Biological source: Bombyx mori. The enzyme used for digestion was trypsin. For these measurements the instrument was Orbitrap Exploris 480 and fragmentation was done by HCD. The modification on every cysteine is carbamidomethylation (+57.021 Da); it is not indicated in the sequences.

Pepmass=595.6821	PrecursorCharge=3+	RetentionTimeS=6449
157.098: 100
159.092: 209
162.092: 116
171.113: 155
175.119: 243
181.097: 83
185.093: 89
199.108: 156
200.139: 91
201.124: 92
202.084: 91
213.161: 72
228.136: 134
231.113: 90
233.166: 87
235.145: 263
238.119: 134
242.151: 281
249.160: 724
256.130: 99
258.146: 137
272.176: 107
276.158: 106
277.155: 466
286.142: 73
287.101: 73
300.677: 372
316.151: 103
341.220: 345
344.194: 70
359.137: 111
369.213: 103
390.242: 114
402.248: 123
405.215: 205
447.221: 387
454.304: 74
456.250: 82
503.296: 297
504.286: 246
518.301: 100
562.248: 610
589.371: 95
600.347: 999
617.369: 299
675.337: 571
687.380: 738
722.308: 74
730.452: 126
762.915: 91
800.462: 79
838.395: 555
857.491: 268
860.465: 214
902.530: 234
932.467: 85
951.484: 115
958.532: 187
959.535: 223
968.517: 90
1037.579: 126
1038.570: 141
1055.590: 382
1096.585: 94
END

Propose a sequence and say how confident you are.
- IYLQVIPTGISPTLNR, probability 0.99

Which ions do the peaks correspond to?
600.347  y5
687.380  y6
249.160  a2
277.155  b2
1055.590  y10
300.677  y5^2+
341.220  LQV internal
617.369  b5
503.296  y4
242.151  LQ internal
857.491  y8
504.286  YLQV internal
175.119  y1
959.535  y9 iso1
405.215  YLQ internal
958.532  y9
199.108  PT internal
171.113  GI internal
1038.570  y10-NH3
258.146  GIS internal
228.136  QV internal
238.119  PTG-H2O internal
730.452  b6
1037.579  y10-H2O
402.248  y3
390.242  b3
369.213  IPTG internal
157.098  SP-CO internal
518.301  b4
256.130  PTG internal
589.371  a5
201.124  IS internal
200.139  QV-CO internal
185.093  SP internal
181.097  PT-H2O internal
456.250  PTGIS internal
800.462  y7
454.304  LQVI internal
286.142  SPT internal
213.161  VI internal
344.194  y6^2+

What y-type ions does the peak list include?
y1, y3, y4, y5, y6, y7, y8, y9 and y10.

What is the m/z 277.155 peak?
For m/z 277.155, the assignment is b2: the first 2 residues (IY), charge 1+.

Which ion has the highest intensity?
mz=600.347; ion=y5; description=the last 5 residues (PTLNR), charge 1+